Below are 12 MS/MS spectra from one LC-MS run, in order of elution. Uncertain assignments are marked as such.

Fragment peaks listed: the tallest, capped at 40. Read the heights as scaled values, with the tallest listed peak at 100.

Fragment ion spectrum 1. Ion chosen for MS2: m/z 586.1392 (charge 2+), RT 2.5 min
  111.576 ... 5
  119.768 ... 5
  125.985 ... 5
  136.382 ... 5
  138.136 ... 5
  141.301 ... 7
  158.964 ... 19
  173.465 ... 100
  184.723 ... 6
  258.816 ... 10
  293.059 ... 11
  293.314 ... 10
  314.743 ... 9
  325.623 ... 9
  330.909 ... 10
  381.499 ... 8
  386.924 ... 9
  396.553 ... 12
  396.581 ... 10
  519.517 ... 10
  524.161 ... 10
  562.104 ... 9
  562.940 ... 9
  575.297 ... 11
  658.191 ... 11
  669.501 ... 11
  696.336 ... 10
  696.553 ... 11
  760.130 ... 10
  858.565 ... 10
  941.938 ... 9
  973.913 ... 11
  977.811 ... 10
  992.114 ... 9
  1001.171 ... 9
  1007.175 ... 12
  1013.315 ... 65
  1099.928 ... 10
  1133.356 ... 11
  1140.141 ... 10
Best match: unassigned

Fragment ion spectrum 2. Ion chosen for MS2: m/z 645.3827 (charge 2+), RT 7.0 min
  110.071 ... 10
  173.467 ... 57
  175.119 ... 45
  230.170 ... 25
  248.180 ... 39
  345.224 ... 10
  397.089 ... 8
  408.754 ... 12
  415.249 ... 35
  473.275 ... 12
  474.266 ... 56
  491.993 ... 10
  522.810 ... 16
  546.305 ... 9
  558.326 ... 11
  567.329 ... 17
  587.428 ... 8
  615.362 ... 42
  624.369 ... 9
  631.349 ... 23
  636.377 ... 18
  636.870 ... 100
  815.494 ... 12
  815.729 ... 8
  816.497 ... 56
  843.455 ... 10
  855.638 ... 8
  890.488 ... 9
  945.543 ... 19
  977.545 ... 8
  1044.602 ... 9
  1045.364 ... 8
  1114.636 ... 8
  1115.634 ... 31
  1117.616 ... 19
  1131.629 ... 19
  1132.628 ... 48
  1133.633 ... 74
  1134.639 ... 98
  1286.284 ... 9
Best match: (+229.16)-K(+229.16)NDEVAR (fair)
Ions assigned: 175.119 -> y1; 230.170 -> tag ion; 345.224 -> y3; 473.275 -> b4 2+; 474.266 -> y4; 522.810 -> b5 2+; 558.326 -> b6 2+; 587.428 -> b1; 636.377 -> precursor-H2O 2+; 636.870 -> precursor-NH3 2+; 816.497 -> b3; 945.543 -> b4; 1044.602 -> b5; 1115.634 -> b6

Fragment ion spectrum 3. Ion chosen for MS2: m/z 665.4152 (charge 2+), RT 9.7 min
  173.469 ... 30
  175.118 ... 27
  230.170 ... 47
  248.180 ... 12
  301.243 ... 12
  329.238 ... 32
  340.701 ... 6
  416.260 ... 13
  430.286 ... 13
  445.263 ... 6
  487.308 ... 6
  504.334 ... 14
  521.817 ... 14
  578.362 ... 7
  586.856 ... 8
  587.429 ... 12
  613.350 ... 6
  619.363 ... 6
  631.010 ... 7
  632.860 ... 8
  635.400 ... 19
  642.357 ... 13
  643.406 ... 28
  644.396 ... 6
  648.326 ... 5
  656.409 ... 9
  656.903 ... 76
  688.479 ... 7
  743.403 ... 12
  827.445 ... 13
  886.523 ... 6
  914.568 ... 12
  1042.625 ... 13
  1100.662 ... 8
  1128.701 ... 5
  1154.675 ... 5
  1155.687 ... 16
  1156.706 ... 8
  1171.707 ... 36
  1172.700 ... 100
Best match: (+229.16)-K(+229.16)TPEQLR (tentative)
Ions assigned: 175.118 -> y1; 230.170 -> tag ion; 416.260 -> y3; 521.817 -> b5 2+; 578.362 -> b6 2+; 587.429 -> b1; 642.357 -> y5; 656.409 -> precursor-H2O 2+; 656.903 -> precursor-NH3 2+; 688.479 -> b2; 743.403 -> y6; 914.568 -> b4; 1042.625 -> b5

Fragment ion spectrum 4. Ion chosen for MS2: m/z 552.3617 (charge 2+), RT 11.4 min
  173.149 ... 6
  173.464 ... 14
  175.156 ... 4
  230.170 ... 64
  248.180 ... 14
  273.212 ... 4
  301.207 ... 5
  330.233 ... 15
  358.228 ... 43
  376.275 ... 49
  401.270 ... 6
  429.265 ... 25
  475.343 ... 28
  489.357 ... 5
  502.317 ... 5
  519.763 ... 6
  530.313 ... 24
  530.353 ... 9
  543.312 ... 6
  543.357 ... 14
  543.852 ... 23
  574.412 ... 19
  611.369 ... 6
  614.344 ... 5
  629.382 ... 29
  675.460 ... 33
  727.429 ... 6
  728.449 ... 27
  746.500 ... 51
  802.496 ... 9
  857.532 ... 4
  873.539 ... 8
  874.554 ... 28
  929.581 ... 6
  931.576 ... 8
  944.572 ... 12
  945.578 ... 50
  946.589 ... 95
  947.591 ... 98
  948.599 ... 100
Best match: unknown

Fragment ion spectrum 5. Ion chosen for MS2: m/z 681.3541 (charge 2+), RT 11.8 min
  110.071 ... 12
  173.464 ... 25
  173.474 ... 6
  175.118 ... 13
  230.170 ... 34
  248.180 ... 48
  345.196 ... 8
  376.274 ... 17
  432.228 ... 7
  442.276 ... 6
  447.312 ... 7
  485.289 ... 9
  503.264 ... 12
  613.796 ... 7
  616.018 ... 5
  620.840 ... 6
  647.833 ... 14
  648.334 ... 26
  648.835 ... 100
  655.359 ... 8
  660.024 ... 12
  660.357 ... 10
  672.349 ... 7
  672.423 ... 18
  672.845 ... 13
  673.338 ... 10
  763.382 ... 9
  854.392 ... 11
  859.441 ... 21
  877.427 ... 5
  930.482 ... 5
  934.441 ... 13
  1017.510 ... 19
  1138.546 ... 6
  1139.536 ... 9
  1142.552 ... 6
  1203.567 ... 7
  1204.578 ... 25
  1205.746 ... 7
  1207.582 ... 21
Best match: (+229.16)-DSAPYNGPVGR (good)
Mods: a TMT 6/10/11-plex tag on the N-terminus
Error: -0.1 ppm
Matched intensity: 28%
Cleavages seen: 7 of 10
Ions assigned: 175.118 -> y1; 230.170 -> tag ion; 345.196 -> b1; 432.228 -> b2; 503.264 -> b3; 672.349 -> precursor-H2O 2+; 672.845 -> precursor-NH3 2+; 763.382 -> b5; 859.441 -> y8; 877.427 -> b6; 930.482 -> y9; 934.441 -> b7; 1017.510 -> y10

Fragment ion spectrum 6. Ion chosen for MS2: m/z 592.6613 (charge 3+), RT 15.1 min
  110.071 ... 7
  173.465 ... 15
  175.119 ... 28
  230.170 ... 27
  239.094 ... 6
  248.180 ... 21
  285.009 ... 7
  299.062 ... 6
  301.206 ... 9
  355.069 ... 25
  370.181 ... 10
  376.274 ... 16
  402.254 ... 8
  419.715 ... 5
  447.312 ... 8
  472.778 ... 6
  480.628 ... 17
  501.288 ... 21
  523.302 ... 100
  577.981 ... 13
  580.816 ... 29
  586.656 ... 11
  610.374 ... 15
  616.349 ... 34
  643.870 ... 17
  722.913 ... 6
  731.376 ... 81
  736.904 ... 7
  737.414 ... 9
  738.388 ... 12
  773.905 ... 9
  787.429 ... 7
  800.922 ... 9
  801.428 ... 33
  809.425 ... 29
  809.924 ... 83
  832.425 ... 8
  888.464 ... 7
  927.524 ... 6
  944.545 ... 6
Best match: none found

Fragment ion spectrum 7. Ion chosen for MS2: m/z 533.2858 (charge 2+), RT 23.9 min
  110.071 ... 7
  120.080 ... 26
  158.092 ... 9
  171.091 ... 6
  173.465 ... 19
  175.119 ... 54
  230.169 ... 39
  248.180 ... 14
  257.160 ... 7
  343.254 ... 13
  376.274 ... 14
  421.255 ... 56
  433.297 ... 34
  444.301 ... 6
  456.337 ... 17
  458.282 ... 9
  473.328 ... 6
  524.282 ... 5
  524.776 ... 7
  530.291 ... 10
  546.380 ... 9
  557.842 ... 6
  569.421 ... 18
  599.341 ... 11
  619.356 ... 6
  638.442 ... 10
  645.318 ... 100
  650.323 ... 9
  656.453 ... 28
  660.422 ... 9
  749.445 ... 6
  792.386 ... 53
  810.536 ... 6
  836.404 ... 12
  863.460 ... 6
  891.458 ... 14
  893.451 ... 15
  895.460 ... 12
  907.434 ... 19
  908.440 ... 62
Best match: none found

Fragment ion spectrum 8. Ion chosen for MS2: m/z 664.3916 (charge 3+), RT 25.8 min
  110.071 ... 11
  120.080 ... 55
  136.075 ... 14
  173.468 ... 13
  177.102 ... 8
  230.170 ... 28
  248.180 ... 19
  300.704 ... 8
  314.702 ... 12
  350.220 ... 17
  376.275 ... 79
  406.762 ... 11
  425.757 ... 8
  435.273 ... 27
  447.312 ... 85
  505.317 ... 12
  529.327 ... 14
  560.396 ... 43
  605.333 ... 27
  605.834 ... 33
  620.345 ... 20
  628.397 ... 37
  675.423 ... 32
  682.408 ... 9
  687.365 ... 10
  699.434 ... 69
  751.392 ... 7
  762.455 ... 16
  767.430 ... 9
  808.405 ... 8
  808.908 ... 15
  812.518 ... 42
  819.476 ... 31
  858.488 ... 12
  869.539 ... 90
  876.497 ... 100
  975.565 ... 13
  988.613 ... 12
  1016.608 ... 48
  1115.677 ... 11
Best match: no peptide assigned

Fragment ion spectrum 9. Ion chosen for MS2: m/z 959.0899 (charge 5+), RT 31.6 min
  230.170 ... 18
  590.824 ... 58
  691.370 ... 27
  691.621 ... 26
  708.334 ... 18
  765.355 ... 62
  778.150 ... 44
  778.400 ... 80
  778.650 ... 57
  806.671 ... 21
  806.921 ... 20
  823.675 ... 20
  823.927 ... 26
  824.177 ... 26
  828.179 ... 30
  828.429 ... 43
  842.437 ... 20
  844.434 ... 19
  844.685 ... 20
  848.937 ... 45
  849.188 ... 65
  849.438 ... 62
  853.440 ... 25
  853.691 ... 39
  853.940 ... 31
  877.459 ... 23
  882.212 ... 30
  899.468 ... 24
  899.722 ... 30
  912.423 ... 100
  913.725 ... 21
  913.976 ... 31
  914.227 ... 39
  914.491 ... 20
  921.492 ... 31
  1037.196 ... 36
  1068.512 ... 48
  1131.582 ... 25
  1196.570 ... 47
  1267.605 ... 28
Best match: unknown

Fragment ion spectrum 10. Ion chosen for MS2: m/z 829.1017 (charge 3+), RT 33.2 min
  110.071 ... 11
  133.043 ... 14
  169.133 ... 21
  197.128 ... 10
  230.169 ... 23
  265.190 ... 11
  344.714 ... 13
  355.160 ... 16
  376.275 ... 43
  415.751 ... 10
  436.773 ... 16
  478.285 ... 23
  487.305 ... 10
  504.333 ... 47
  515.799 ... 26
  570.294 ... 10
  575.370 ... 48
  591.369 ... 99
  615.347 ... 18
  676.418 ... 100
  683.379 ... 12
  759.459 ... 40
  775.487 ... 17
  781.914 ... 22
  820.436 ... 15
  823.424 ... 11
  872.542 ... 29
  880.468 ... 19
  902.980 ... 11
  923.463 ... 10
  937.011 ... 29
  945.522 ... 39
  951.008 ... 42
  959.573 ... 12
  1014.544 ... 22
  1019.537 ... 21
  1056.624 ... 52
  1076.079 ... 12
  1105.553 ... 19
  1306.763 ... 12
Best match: (+229.16)-QK(+229.16)AEDAQFADVFEEMLR (tentative)
Ions assigned: 230.169 -> tag ion; 515.799 -> b5 2+; 615.347 -> b7 2+; 781.914 -> b10 2+; 823.424 -> precursor-NH3 3+; 923.463 -> y7

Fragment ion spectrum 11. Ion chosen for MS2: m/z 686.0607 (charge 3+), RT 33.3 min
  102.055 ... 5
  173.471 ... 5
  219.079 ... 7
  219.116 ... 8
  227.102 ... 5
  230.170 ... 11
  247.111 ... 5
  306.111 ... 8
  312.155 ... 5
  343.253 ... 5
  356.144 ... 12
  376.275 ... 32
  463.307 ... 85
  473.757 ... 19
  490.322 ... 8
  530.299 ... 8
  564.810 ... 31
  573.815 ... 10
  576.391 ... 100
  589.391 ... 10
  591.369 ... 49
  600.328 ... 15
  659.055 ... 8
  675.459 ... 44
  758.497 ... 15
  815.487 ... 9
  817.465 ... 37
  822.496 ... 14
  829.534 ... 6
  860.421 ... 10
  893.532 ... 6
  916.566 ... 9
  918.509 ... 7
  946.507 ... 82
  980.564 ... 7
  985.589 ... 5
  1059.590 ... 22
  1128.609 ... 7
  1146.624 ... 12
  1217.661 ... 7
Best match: none found

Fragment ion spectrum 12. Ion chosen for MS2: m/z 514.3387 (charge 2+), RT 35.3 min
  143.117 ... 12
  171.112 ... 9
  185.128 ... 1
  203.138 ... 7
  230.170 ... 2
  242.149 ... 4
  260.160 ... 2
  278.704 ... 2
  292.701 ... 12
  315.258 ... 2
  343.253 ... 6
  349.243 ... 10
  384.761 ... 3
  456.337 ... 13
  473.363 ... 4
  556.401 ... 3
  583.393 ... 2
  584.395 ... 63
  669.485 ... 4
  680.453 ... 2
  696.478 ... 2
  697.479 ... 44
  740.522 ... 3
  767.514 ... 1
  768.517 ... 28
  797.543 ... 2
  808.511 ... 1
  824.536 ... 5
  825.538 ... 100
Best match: (+229.16)-LLQLAGLA (good)
Mods: a TMT 6/10/11-plex tag on the N-terminus
Error: -1.1 ppm
Matched intensity: 88%
Cleavages seen: 6 of 7
Ions assigned: 143.117 -> int(GL-CO); 171.112 -> int(GL); 185.128 -> y2-H2O; 203.138 -> y2; 230.170 -> tag ion; 242.149 -> y3-H2O; 260.160 -> y3; 315.258 -> a1; 343.253 -> b1; 456.337 -> b2; 556.401 -> a3; 584.395 -> b3; 669.485 -> a4; 680.453 -> b4-NH3; 697.479 -> b4; 740.522 -> a5; 768.517 -> b5; 797.543 -> a6; 808.511 -> b6-NH3; 825.538 -> b6

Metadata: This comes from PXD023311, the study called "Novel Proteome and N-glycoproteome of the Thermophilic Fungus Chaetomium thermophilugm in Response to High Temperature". The sample is from Thermochaetoides thermophila. Experimental condition: strain: CGMCC 3.17990; material: mycelium; medium: CCM medium; time: 3 days growth; temperature: 30, 50 and 55 °C mixed in one TMT set; fraction: 13. The peptides result from digestion with trypsin. Mass spectrometer Q Exactive Plus, fragmentation HCD.